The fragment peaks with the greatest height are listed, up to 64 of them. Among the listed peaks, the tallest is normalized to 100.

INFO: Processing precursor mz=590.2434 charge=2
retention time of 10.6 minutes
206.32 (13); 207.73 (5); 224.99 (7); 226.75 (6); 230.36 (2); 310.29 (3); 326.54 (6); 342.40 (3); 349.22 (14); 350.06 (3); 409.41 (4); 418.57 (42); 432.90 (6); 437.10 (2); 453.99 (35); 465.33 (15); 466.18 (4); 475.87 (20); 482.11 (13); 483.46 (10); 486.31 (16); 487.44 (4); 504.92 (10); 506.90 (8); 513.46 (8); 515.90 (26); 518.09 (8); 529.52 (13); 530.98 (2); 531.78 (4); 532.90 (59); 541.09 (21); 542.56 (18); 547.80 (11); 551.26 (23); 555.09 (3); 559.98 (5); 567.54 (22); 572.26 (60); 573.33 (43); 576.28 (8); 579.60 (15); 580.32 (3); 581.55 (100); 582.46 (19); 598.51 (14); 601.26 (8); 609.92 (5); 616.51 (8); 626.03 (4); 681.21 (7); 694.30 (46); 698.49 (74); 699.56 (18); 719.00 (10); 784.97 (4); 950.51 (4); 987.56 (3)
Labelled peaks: {"349.22": "y3+ +SSR", "486.31": "y4+ +H", "601.26": "y5+ +D", "698.49": "y6+ +P", "418.57": "y7++ +H", "950.51": "y8+ +D", "475.87": "y8++", "532.90": "y9++ +N", "482.11": "b4+", "694.30": "b6+ +PD", "465.33": "b4-NH3+", "987.56": "b9-H2O+", "551.26": "a5+", "581.55": "precursor-H2O++", "350.06": "y3+ iso1", "466.18": "b4-NH3+ iso1", "487.44": "y4+ iso1", "699.56": "y6+ iso1"}
Best candidate: DNDHPDHSSR, 99%
PTMs: none | Chemical formula: C45H66N18O20 | Theoretical neutral mass: 1178.4701 Da | Error: +1.8 ppm | Backbone bonds with an ion: 7 of 9 | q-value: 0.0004 | Source protein: Alpha-(1,6)-fucosyltransferase (FUT8, Q9BYC5) | Position in protein: 32-41 | Species: Homo sapiens | Stretches of unproven order: S8-R10

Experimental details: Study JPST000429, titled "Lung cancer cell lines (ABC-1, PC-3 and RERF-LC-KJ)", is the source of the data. Species: Homo sapiens. Sample conditions: strain: ABC-1; material: cells; health: lung adenocarcinoma. Digestion: trypsin. These are CID spectra acquired on LTQ Orbitrap. Expect fragment mass errors of up to 0.5 m/z.